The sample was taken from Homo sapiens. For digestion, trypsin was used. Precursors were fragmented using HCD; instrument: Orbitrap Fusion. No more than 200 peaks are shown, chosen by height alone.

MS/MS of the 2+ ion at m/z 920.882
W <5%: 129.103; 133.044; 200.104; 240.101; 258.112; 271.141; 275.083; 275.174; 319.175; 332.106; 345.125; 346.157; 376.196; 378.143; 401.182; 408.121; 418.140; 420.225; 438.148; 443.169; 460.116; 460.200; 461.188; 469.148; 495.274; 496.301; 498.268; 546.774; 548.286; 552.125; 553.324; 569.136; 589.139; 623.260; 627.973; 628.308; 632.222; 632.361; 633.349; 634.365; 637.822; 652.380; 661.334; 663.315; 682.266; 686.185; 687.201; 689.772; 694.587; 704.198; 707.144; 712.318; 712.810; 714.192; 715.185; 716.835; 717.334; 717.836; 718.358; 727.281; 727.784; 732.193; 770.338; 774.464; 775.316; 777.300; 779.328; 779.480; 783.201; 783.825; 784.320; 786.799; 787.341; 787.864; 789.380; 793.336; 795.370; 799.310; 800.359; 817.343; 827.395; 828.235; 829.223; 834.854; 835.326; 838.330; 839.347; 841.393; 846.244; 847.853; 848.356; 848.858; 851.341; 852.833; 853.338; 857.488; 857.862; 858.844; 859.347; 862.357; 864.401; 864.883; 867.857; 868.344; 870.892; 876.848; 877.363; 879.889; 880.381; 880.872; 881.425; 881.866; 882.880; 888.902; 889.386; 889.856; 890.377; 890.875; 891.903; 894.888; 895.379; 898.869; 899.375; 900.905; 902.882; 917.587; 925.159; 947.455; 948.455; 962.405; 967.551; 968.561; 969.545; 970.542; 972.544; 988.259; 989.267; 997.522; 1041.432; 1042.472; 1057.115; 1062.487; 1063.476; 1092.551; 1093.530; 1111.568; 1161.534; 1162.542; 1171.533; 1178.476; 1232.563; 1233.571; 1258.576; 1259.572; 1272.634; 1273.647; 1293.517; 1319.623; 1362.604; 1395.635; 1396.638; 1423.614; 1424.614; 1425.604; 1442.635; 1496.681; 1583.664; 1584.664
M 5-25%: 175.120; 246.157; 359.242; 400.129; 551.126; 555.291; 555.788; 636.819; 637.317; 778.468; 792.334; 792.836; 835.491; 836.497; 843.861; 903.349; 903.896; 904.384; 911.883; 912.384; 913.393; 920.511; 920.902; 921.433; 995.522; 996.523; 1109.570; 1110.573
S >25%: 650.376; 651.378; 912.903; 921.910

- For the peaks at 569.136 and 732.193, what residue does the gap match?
  Observed difference: 163.057. Matching residue: tyrosine (Y). Residue mass: 163.063.

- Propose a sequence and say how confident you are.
  EQC[+57.0215]C[+47.9847]YNC[+57.0215]GKPGHLAR 90%

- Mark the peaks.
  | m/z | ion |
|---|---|
| 650.376 | y(6) |
| 651.378 | y(6) isotope |
| 912.384 | prec-H2O 2+ isotope |
| 835.491 | y(8) |
| 1109.570 | y(10) |
| 911.883 | prec-H2O 2+ |
| 995.522 | y(9) |
| 636.819 | y(11) 2+ |
| 175.120 | y(1) |
| 555.291 | y(10) 2+ |
| 246.157 | y(2) |
| 359.242 | y(3) |
| 1110.573 | y(10) isotope |
| 637.317 | y(11) 2+ isotope |
| 836.497 | y(8) isotope |
| 551.126 | b(4)-H2O |
| 555.788 | y(10) 2+ isotope |
| 792.334 | y(13) 2+ |
| 996.523 | y(9) isotope |
| 778.468 | y(7) |
| 400.129 | b(3)-H2O |
| 792.836 | y(13) 2+ isotope |
| 460.200 | int. NC[+57.0215]GK |
| 1272.634 | y(11) |
| 848.356 | y(14)-NH3 2+ isotope |
| 496.301 | y(4) |
| 988.259 | b(7)-H2O |
| 346.157 | int. C[+57.0215]GK |
| 847.853 | y(14)-NH3 2+ |
| 569.136 | b(4) |
| 275.083 | int. NC[+57.0215] |
| 652.380 | y(6) 2nd isotope |
| 1092.551 | y(10)-NH3 |
| 553.324 | y(5) |
| 633.349 | y(6)-NH3 |
| 498.268 | y(9) 2+ |
| 714.192 | b(5)-H2O |
| 1273.647 | y(11) isotope |
| 418.140 | b(3) |
| 732.193 | b(5) |
| 589.139 | int. C[+57.0215]C[+47.9847]YN |
| 828.235 | b(6)-H2O |
| 637.822 | y(11) 2+ 2nd isotope |
| 240.101 | b(2)-H2O |
| 628.308 | y(11)-NH3 2+ |
| 783.825 | y(13)-NH3 2+ |
| 1424.614 | y(12) isotope |
| 1111.568 | y(10) 2nd isotope |
| 784.320 | y(13)-NH3 2+ isotope |
| 438.148 | int. YNC[+57.0215] |
| 133.044 | imm. C(cam) |
| 712.318 | y(12) 2+ |
| 848.858 | y(14)-NH3 2+ 2nd isotope |
| 793.336 | y(13) 2+ 2nd isotope |
| 1583.664 | y(13) |
| 546.774 | y(10)-NH3 2+ |
| 1584.664 | y(13) isotope |
| 989.267 | b(7)-H2O isotope |
| 1423.614 | y(12) |
| 997.522 | y(9) 2nd isotope |
| 332.106 | int. NC[+57.0215]G |
| 846.244 | b(6) |
| 258.112 | b(2) |
| 552.125 | b(4)-H2O isotope |
| 829.223 | b(6)-NH3 |

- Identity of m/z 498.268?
  m/z 498.268 represents y(9) 2+, namely the last 9 residues (CGKPGHLAR), charge 2+.

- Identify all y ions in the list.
  y1, y2, y3, y4, y5, y6, y7, y8, y9, y10, y11, y12 and y13.